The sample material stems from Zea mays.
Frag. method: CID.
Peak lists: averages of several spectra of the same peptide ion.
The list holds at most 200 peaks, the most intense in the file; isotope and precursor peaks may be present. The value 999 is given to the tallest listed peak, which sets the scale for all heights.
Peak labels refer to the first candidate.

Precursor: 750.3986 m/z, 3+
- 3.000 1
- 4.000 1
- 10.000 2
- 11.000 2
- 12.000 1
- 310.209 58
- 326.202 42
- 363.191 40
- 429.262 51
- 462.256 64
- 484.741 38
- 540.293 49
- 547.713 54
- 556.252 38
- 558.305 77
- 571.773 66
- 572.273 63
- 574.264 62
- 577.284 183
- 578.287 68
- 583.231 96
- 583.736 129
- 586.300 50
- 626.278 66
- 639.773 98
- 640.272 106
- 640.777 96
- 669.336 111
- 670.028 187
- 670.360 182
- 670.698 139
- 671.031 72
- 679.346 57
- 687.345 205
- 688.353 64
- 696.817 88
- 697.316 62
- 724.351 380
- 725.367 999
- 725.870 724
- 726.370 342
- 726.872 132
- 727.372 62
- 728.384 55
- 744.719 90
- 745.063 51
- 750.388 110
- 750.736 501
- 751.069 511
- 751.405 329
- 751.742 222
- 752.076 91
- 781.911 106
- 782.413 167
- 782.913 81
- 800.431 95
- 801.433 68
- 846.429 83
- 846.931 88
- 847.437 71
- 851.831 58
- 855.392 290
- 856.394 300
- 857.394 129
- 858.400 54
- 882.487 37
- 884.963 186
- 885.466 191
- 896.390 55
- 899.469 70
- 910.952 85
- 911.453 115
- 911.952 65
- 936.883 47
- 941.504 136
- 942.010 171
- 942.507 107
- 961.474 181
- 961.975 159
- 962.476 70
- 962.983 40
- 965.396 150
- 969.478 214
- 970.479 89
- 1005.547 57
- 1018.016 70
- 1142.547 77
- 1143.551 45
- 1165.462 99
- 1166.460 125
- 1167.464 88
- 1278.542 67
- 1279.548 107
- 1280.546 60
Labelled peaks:
* 310.209 = b3-H2O
* 429.262 = b4
* 540.293 = b5-H2O
* 558.305 = b5
* 571.773 = y9++
* 572.273 = y9++ M+1
* 669.336 = b6-H2O
* 687.345 = b6
* 688.353 = b6 M+1
* 725.367 = y12++
* 725.870 = y12++ M+1
* 726.370 = y12++ M+2
* 726.872 = y12++ M+3
* 744.719 = precursor-NH3+++
* 745.063 = precursor-NH3+++ M+1
* 750.388 = precursor+++
* 781.911 = y13++
* 782.413 = b7-H2O
* 800.431 = b7
* 801.433 = b7 M+1
* 846.429 = y14++
* 846.931 = y14++ M+1
* 847.437 = y14++ M+2
* 910.952 = y15++
* 911.453 = y15++ M+1
* 911.952 = y15++ M+2
* 961.474 = y16++
* 961.975 = y16++ M+1
* 962.476 = y16++ M+2
* 962.983 = y16++ M+3
* 1018.016 = y17++
* 1142.547 = y9
* 1143.551 = y9 M+1
Likeliest peptide: ITITEEIPPIPETEHNFLR
Reliability: fairly confident, 90%
Modifications: none
Calculated mass: 2248.1739 Da
Explained intensity: 40%
Order taken from the database: I1-T2, P8-I10, P11-R19